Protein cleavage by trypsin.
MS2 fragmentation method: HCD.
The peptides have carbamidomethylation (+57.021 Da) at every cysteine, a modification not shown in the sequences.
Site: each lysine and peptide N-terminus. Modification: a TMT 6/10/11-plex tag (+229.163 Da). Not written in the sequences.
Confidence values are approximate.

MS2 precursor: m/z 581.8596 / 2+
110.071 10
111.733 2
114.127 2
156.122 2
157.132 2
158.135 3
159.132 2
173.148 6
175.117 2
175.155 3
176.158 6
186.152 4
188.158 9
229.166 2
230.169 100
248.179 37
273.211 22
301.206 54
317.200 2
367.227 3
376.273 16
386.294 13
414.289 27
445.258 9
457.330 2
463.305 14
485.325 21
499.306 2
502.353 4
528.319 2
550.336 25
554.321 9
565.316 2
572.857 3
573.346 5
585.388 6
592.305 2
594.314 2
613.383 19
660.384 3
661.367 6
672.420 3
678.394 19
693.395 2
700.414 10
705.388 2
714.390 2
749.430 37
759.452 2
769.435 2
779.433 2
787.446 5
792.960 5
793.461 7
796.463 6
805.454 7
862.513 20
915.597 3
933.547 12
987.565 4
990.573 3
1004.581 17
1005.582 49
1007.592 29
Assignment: AIAQSSK - confident, 99%
PTMs: only the fixed ones | Chemical formula: C45[13C]8H93N11[15N]2O15 | Matched intensity: 61% | Cleavages seen: 6 of 6 | Precursor neutral mass: 1161.705 Da
Peaks accounted for:
mz,ion
230.169,intact tag
273.211,a1
301.206,b1
376.273,y1
386.294,a2
414.289,b2
457.330,a3
463.305,y2
485.325,b3
550.336,y3
572.857,parent-H2O++
573.346,parent-NH3++
585.388,a4
613.383,b4
660.384,y4-H2O
661.367,y4-NH3
672.420,a5
678.394,y4
700.414,b5
749.430,y5
759.452,a6
769.435,b6-H2O
787.446,b6
862.513,y6